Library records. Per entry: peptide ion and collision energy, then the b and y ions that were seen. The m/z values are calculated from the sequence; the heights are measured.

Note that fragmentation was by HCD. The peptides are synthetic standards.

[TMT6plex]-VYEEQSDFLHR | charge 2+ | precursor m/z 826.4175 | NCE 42
175.1190: 1000 (y1)
312.1779: 230 (y2)
329.2386: 670 (b1)
425.2619: 100 (y3)
492.3019: 300 (b2)
572.3303: 630 (y4)
621.3445: 370 (b3)
687.3573: 60 (y5)
750.3871: 250 (b4)
774.3893: 30 (y6)
878.4457: 90 (b5)
902.4479: 60 (y7)
965.4777: 30 (b6)
1031.4905: 50 (y8)
1080.5046: 350 (b7)
1227.5731: 50 (b8)
1323.5964: 50 (y10)

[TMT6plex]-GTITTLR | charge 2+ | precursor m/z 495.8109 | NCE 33
175.1190: 1000 (y1)
287.1917: 60 (b1)
288.2030: 60 (y2)
388.2393: 110 (b2)
389.2507: 30 (y3)
490.2984: 130 (y4)
501.3234: 180 (b3)
602.3711: 250 (b4)
603.3824: 110 (y5)
703.4188: 510 (b5)
704.4301: 170 (y6)
816.5028: 180 (b6)

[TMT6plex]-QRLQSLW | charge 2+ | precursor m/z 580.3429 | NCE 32
205.0972: 580 (y1)
318.1812: 180 (y2)
358.2288: 200 (b1)
378.2399: 210 (b4(2+))
421.7559: 560 (b5(2+))
478.2979: 1000 (b6(2+))
514.3299: 80 (b2)
627.4139: 70 (b3)
842.5046: 90 (b5)
955.5886: 190 (b6)